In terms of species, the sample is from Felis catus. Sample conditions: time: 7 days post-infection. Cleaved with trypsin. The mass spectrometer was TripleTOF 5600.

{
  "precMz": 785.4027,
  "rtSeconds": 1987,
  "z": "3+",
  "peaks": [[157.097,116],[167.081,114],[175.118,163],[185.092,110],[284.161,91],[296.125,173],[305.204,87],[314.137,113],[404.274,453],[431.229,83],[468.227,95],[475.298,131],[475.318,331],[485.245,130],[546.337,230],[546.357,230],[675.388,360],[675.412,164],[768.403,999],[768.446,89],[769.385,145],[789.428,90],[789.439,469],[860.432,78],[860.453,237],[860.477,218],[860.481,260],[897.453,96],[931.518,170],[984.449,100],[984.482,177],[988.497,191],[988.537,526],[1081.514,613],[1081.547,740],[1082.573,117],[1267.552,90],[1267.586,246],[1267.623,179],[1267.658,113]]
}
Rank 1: [+304.2054]-VAAENAAGVGEPSEPSVFYR [firm, 99%]
Formula: C97[13C]7H160N27[15N]O34 | Error: +0.2 ppm | Explained intensity: 68% | Backbone bonds with an ion: 15 of 19 | Protein: Titin (TTN, A0ABI8A553) | Residues: 27119-27138 | Neutral mass: 2353.186 Da | Order taken from the database: G10-E11, P15-V17, F18-Y19
Peak identities:
* 157.097 = internal-GV
* 167.081 = internal-PS-H2O
* 175.118 = y(1)+
* 185.092 = internal-PS
* 284.161 = internal-PSV
* 296.125 = internal-EPS-H2O
* 314.137 = internal-EPS
* 404.274 = b(1)+
* 431.229 = internal-PSVF
* 468.227 = y(3)-NH3+
* 475.318 = b(2)+
* 485.245 = y(3)+
* 546.357 = b(3)+
* 675.388 = b(4)+
* 768.403 = y(6)+
* 789.439 = b(5)+
* 860.477 = b(6)+
* 897.453 = y(7)+
* 931.518 = b(7)+
* 984.482 = y(8)+
* 988.537 = b(8)+
* 1081.547 = y(9)+
* 1267.586 = y(11)+